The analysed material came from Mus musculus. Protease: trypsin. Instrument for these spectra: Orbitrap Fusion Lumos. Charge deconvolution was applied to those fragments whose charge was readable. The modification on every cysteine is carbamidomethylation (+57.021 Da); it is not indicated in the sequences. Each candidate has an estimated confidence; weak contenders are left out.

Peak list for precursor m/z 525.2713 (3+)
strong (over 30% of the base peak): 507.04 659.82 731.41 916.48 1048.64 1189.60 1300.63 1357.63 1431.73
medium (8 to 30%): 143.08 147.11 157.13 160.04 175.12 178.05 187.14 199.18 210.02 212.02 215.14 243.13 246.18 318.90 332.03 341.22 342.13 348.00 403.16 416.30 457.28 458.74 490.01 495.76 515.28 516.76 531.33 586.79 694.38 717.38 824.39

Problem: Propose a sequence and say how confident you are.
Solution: AALECLGQAEDLRK
Certainty: 0.99

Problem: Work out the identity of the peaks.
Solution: 1189.60 = y10; 659.82 = y11^2; 1431.73 = y12; 1300.63 = y11-H2O; 731.41 = y6; 916.48 = y8; 515.28 = y9^2; 147.11 = y1; 143.08 = b2; 215.14 = int(LE-CO); 416.30 = y3; 243.13 = int(LE); 458.74 = y8^2; 403.16 = int(LEC); 531.33 = y4; 586.79 = y10-NH3^2

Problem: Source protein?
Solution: Interferon-induced protein with tetratricopeptide repeats 3 (Ifit3, Q64345), residues 69 to 82; number of other genes with the same peptide: 1.

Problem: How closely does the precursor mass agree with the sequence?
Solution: The m/z calculates to 525.2716, so the error is -0.6 ppm.